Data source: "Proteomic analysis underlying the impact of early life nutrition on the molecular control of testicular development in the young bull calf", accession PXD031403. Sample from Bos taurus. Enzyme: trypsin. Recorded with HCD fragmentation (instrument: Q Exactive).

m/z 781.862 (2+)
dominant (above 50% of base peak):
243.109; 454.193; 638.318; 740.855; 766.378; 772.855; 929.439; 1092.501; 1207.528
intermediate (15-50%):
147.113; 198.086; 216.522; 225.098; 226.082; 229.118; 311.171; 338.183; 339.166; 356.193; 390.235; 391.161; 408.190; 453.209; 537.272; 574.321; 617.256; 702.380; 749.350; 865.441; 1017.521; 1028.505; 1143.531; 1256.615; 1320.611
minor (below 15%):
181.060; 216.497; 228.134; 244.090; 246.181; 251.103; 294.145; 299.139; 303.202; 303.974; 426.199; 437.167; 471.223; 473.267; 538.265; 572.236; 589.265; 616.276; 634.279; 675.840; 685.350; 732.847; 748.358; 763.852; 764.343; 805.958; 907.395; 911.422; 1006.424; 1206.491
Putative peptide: QNLDYYQTM(+15.99)SGVK
Probability: 99%
Monoisotopic mass: 1561.7083 Da | Explained intensity: 76% | Bonds covered: 11 of 12 | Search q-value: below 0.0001
Assignments: {"454.193": "b4-17", "929.439": "y8", "772.855": "precursor-18^2", "243.109": "b2", "766.378": "y7", "638.318": "y6", "1207.528": "y10", "1092.501": "y9", "865.441": "y8-64", "226.082": "b2-17", "339.166": "b3-17", "453.209": "b4-18", "1143.531": "y10-64", "1320.611": "y11", "225.098": "b2-18", "1028.505": "y9-64", "390.235": "y4", "617.256": "b5-17", "1256.615": "y11-64", "356.193": "b3", "147.113": "y1", "338.183": "b3-18", "702.380": "y7-64", "749.350": "y7-17", "574.321": "y6-64", "537.272": "y5", "229.118": "internal-LD", "471.223": "b4", "303.202": "y3", "616.276": "b5-18", "907.395": "b7-18", "228.134": "internal-NL", "634.279": "b5", "911.422": "y8-18", "246.181": "y2"}